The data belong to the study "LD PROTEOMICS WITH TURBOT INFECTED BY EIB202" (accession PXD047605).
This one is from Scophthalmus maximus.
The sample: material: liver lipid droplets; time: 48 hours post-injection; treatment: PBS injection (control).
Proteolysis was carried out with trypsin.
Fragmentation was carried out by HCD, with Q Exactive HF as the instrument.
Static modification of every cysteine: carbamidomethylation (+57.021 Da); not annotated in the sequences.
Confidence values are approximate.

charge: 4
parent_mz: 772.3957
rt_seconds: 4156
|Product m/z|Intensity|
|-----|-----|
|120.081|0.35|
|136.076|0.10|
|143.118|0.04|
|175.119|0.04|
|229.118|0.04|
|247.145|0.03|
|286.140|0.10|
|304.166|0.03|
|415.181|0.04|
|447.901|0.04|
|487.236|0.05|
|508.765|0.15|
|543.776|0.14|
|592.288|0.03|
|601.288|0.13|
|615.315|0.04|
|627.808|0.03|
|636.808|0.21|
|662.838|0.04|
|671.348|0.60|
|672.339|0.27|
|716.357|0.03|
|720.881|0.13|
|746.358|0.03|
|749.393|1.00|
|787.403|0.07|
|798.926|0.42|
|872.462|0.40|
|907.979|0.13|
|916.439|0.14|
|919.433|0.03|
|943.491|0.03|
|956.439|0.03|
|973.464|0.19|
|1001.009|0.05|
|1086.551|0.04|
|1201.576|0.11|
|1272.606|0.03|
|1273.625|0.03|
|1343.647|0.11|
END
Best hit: LPFQETAEGLDAAFVGVPIDTGTSNRPGAR - favoured / PLFQETAEGLDAAFVGVPIDTGTSNRPGAR - outside chance
The peaks leave doubt about the order of one residue pair.
Observed mass: 3085.554 Da
What each peak is (first sequence):
y1+ +R	175.119
y10++	508.765
y13++ +PID	671.348
y13+++	447.901
y14++ +V	720.881
y15++ +G	749.393
y16++ +V	798.926
y17++ +F	872.462
y18++ +A	907.979
y19++ +A	943.491
y20++ +D	1001.009
b5+	615.315
b6+ +T	716.357
b7+ +A	787.403
b8+ +E	916.439
b9+ +G	973.464
b10+ +L	1086.551
b11+ +D	1201.576
b12+ +A	1272.606
b13+ +A	1343.647
y13-NH3++	662.838
b9-NH3+	956.439
int. LD	229.118
int. FV	247.145
int. GLD	286.140
int. FVG	304.166
int. EGLD	415.181
imm F	120.081